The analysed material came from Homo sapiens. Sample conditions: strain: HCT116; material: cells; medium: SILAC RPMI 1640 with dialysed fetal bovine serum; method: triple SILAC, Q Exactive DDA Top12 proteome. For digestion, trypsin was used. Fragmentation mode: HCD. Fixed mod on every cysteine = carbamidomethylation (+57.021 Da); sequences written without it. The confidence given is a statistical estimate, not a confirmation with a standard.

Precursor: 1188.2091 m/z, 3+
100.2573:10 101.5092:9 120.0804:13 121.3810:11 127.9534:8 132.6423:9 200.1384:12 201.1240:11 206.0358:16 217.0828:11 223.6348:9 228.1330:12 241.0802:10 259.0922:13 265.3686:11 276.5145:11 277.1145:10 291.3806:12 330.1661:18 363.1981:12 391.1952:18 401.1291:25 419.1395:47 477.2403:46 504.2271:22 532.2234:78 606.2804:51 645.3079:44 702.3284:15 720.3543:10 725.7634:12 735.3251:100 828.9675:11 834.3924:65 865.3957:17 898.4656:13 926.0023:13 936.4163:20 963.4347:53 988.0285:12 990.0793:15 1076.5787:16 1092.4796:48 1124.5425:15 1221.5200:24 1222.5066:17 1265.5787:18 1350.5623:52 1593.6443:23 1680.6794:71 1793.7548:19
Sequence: SDSEIIGYALDTLYN[+0.9840]IISNEEEEEVEENSTR [highly likely, 85%]; else SDSEIIGYALDTLYNIISNEEEEEVEENSTR with an M+1 precursor [less likely, 10%]
Modifications: deamidation on N15 | Chemical formula: C150H232N36O64 | Mass error: +1.4 ppm | Intensity explained: 73% | Cleavages seen: 18 of 30 | Protein's organism: Homo sapiens | Precursor neutral mass: 3561.605 Da | Stretches of unproven order: S1-E4, A9-T12, L13-I16, N19-E20, S29-R31
Peak assignments (first sequence): y(6) at 735.3251 | b(5) at 532.2234 | y(14) at 1680.6794 | y(7) at 834.3924 | y(8) at 963.4347 | y(11) at 1350.5623 | y(5) at 606.2804 | y(9) at 1092.4796 | b(4) at 419.1395 | y(4) at 477.2403 | b(6) at 645.3079 | b(4)-H2O at 401.1291 | y(10) at 1221.5200 | y(13) at 1593.6443 | a(5) at 504.2271 | y(15) at 1793.7548 | int. SEI at 330.1661 | b(12) at 1265.5787 | b(8) at 865.3957 | b(7) at 702.3284 | int. EE at 259.0922 | y(3) at 363.1981 | int. SE at 217.0828 | int. IS at 201.1240 | int. EE-H2O at 241.0802